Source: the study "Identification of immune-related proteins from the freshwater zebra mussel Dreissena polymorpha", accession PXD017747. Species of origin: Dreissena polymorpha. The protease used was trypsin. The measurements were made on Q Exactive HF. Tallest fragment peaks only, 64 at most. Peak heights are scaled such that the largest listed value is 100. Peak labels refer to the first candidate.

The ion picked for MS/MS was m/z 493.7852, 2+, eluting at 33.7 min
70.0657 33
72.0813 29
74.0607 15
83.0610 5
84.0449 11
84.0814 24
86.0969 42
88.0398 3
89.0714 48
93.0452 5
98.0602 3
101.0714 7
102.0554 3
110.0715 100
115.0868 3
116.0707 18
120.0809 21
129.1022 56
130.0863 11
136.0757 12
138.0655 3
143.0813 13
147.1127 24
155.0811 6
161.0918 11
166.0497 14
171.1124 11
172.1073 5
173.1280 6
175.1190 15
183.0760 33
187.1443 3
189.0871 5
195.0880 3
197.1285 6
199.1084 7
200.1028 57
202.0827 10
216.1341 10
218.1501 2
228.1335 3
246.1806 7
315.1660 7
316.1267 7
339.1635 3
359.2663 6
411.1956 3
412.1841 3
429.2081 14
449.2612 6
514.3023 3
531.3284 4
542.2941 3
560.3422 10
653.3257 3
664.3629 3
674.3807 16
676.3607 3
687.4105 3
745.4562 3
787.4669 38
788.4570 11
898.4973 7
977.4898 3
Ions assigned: 147.1127 y1 +K, 246.1806 y2 +V, 359.2663 y3 +L, 560.3422 y5 +SN, 674.3807 y6 +N, 787.4669 y7 +L, 200.1028 b2 +AQ, 129.1022 y1-H2O, 130.0863 y1-NH3, 898.4973 y8-NH3, 449.2612 y8-H2O^2+, 183.0760 b2-NH3, 172.1073 a2, 315.1660 internal LNS, 316.1267 internal NSN, 429.2081 internal LNSN, 72.0813 immonium V, 84.0449 immonium Q-NH3, 84.0814 immonium K-NH3, 86.0969 immonium L/I, 101.0714 immonium Q
Interpretation: AQLNSNLVK - almost certain, 99%
Modifications: none
Calculated mass: 985.5556 Da
Error: +0.2 ppm
Explained intensity: 48%
Bond coverage: 6 of 8
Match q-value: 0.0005
Protein: Clathrin heavy chain (DPMN_010657, A0A9D4N2J7)
Position in protein: 416-424
Organism: Dreissena polymorpha
Measured neutral mass: 985.556 Da
Residues whose order the peaks leave open: A1-Q2, S5-N6